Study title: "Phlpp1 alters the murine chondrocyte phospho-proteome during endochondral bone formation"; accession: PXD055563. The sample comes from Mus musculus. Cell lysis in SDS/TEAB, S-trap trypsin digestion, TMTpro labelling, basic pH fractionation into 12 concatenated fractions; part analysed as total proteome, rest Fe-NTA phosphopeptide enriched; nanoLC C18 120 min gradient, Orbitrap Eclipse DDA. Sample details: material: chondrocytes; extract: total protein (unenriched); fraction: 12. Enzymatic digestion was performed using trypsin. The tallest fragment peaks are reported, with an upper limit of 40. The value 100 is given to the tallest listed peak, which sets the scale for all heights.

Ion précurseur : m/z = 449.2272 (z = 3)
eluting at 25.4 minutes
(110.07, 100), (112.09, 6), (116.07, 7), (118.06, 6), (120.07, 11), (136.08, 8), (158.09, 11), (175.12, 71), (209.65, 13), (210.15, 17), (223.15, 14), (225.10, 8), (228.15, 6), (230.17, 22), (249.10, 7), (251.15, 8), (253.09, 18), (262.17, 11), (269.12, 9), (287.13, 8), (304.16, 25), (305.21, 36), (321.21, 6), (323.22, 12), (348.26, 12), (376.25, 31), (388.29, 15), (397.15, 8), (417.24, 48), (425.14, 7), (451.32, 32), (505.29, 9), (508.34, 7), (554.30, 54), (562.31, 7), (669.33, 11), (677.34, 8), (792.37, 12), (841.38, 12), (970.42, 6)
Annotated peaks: [(175.12, "y1"), (304.16, "y2"), (417.24, "y3"), (554.30, "y4"), (669.33, "y5"), (841.38, "y7"), (970.42, "y8"), (376.25, "b1"), (505.29, "b2"), (562.31, "b3"), (677.34, "b4"), (792.37, "b5"), (158.09, "y1-NH3"), (287.13, "y2-NH3"), (348.26, "a1"), (223.15, "HI-CO internal"), (225.10, "DH-CO internal"), (251.15, "HI internal"), (253.09, "DH internal"), (425.14, "GN[Deamidated]DH internal"), (110.07, "imm(H)"), (112.09, "imm(R-NH3)"), (305.21, "intact tag")]
Possible sequences:
* [TMTpro]-AEGN[Deamidated]DHIER [99%]
Modifications: a TMTpro tag on the N-terminus and deamidation on N4; Chemical formula: C49[13C]7H89N15[15N]2O21; Theoretical neutral mass: 1344.6594 Da; Error: +0.2 ppm; Explained intensity: 73%; Bond coverage: 8 of 8; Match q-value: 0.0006; Protein: BOS complex subunit NOMO1 (Nomo1, Q6GQT9); Species: Mus musculus; Stretches of unproven order: none